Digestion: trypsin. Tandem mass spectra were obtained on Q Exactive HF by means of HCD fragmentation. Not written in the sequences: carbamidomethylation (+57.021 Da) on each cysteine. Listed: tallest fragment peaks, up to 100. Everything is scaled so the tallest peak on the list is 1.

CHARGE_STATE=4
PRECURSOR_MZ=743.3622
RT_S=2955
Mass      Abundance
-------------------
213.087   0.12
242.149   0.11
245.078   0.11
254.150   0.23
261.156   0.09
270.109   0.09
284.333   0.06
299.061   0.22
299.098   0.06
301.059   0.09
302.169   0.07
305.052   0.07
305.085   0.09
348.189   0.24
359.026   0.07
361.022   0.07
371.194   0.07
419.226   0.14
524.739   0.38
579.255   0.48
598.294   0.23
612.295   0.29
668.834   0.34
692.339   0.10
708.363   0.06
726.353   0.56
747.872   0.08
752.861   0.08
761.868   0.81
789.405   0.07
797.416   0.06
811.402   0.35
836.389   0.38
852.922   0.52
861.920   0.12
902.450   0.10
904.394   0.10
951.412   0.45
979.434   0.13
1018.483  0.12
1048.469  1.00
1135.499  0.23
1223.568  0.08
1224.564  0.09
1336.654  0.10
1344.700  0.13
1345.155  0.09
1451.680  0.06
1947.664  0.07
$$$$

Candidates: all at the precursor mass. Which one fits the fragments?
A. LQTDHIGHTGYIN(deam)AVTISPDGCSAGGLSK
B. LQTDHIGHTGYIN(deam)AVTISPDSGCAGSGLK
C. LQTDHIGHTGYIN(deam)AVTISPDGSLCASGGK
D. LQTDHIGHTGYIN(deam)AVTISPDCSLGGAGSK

C = LQTDHIGHTGYIN(deam)AVTISPDGSLCASGGK. Matched ions (b and y): 17 for A, 18 for B, 22 for C and 18 for D.

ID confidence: 99%
Identified fragments: 1048.469 y11+, 761.868 b14++, 726.353 b13++, 852.922 b16-H2O++, 579.255 y6+, 951.412 y10+, 524.739 y11++, 836.389 y9+, 811.402 b15++, 668.834 b12++, 612.295 b11++, 348.189 y4+, 1135.499 y12+, 419.226 y5+, 213.087 internal PD, 861.920 b16++, 242.149 b2+, 692.339 y7+, 1336.654 b12+, 902.450 b8+, 261.156 y3+, 270.109 internal PDG, 1224.564 b11+ M+1, 1223.568 b11+, 752.861 b14-H2O++, 302.169 internal TIS, 1451.680 b13+, 708.363 b6+